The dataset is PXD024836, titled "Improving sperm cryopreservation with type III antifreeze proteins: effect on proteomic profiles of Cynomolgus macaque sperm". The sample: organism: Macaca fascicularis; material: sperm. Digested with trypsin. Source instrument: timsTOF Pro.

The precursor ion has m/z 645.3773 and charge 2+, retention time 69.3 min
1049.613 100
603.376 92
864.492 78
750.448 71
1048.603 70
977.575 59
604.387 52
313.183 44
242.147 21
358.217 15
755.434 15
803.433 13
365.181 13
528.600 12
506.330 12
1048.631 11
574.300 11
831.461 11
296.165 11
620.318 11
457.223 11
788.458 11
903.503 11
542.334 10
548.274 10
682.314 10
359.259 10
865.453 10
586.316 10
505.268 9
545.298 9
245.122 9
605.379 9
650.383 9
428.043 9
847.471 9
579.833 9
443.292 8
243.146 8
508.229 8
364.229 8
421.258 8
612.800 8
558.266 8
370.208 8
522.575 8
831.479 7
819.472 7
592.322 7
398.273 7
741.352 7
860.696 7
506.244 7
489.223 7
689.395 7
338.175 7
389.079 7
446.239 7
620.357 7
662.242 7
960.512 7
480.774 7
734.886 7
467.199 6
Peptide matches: {"LQAINFPFLVK": "99%"}
Modifications: none | Elemental formula: C64H100N14O14 | Precursor mass error: -11.1 ppm | Intensity explained: 44% | Bond coverage: 7 of 10 | Neutral mass: 1288.740 Da | Residues whose order the peaks leave open: L1-Q2, L9-K11
Peak annotations:
- 603.38: y5
- 864.49: y7
- 750.45: y6
- 1048.60: y9
- 977.58: y8
- 313.18: b3
- 242.15: b2
- 506.33: y4
- 359.26: y3
- 847.47: y7-NH3
- 446.24: int(AINF)
- 480.77: y8-NH3(2+)